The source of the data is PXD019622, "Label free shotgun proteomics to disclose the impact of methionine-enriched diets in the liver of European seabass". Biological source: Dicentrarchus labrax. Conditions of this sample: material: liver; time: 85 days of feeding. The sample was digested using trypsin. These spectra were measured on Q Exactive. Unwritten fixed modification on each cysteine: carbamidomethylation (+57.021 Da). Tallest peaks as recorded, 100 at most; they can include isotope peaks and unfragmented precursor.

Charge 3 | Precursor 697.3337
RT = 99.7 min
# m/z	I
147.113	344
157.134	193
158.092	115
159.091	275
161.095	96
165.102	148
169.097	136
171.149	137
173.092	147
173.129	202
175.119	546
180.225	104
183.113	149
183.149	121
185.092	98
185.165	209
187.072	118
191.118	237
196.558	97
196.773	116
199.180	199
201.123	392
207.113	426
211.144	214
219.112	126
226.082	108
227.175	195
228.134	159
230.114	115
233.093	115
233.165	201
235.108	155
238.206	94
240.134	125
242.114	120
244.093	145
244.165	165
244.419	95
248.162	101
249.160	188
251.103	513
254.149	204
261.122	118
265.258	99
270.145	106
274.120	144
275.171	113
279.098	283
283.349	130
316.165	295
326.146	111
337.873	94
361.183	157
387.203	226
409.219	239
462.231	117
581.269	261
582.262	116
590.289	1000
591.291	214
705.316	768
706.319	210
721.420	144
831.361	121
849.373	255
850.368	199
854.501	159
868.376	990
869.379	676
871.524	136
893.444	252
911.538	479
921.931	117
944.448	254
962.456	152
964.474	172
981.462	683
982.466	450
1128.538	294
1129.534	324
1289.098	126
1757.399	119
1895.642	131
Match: FATASADGQIFIYDGATGER
How sure: 99%
PTMs: none | Formula: C92H136N24O32 | Precursor error: +1.9 ppm | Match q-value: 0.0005 | Observed mass: 2088.979 Da
Annotation: [(158.092, "y1-NH3"), (175.119, "y1"), (191.118, "a2"), (219.112, "b2"), (230.114, "internal ASA"), (244.093, "internal ADG"), (361.183, "y3"), (462.231, "y4"), (590.289, "y6"), (591.291, "y6 M+1"), (705.316, "y7"), (706.319, "y7 M+1"), (831.361, "b9-H2O"), (849.373, "b9"), (850.368, "b9 M+1"), (868.376, "y8"), (869.379, "y8 M+1"), (944.448, "b10-H2O"), (962.456, "b10"), (981.462, "y9"), (982.466, "y9 M+1"), (1128.538, "y10"), (1129.534, "y10 M+1")]